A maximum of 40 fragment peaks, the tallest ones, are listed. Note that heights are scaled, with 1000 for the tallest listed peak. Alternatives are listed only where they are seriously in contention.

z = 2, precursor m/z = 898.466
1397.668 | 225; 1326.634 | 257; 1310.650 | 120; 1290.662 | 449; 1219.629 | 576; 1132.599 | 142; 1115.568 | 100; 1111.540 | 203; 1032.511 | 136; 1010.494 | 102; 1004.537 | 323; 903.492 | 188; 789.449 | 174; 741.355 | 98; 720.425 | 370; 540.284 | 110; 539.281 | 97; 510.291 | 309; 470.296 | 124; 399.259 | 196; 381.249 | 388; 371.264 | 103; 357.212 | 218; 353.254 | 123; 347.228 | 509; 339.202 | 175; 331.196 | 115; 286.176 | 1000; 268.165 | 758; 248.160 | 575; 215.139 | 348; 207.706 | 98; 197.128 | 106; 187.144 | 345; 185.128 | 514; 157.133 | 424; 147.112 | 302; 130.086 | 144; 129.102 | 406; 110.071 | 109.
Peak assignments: no assignments
Leading candidate: unknown
Measured neutral mass: 1794.917 Da

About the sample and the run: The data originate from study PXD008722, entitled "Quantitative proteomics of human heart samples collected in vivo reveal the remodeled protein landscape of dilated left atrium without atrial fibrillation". Sample source (organism): Homo sapiens. Sample details: material: right atrium biopsy; clinical group: mitral valve regurgitation; fraction: 3. Proteins were proteolysed with trypsin. The spectra come from Q Exactive, and fragmentation was by HCD.